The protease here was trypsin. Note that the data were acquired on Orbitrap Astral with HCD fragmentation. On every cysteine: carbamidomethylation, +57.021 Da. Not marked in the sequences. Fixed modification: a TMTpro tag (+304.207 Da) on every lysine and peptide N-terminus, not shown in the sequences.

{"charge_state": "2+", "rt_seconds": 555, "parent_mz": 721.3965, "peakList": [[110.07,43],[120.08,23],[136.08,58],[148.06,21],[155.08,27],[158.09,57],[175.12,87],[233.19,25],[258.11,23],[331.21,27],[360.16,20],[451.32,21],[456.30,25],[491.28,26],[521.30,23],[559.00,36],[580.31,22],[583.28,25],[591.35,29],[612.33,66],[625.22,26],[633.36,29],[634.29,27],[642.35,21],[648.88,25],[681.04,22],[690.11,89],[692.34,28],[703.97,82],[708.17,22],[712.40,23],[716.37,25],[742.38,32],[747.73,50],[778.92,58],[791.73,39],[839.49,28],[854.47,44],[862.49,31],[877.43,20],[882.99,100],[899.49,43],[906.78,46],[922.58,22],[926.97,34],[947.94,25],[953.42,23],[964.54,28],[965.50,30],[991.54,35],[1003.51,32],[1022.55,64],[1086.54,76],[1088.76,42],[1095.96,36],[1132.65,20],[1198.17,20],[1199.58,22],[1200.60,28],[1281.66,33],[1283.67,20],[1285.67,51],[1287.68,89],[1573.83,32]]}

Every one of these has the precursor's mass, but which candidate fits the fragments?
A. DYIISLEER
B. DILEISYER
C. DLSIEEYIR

C

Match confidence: confident
Matched peaks: immonium Y (136.08), y1-NH3 (158.09), y1 (175.12), y4 (580.31), y5-NH3 (692.34), precursor-H2O++ (712.40), b5 (862.49), b6 (991.54), y8 (1022.55)